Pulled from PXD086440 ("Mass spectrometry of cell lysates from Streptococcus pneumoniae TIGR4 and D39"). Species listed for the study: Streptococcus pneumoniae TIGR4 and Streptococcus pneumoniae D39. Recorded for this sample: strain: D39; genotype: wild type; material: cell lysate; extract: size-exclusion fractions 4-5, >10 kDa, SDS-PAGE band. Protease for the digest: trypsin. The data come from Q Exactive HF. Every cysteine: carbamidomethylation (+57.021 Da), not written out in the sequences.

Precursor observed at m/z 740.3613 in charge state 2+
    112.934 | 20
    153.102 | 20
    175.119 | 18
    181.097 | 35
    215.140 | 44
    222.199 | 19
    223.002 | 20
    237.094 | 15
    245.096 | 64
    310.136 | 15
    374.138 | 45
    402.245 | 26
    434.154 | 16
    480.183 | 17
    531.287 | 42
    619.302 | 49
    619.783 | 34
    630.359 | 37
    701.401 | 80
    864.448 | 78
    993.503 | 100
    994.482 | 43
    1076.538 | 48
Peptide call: ELPM(+15.99)EYAVELNR (0.99)
Mods: oxidation on M4; Formula: C64H102N16O22S; Cleavages seen: 8 of 11; From protein: FeS assembly protein SufB (sufB, A0A0H2ZM29); Organism: Streptococcus pneumoniae; Order not shown by the fragments: E1-L2, P3-M4, L10-N11
Identified fragments: 993.503: y8, 701.401: y6, 864.448: y7, 245.096: int(PM(+15.99)), 619.302: y10++, 1076.538: y9-CH4SO, 374.138: int(PM(+15.99)E), 215.140: a2, 531.287: y4, 630.359: y5, 402.245: y3, 175.119: y1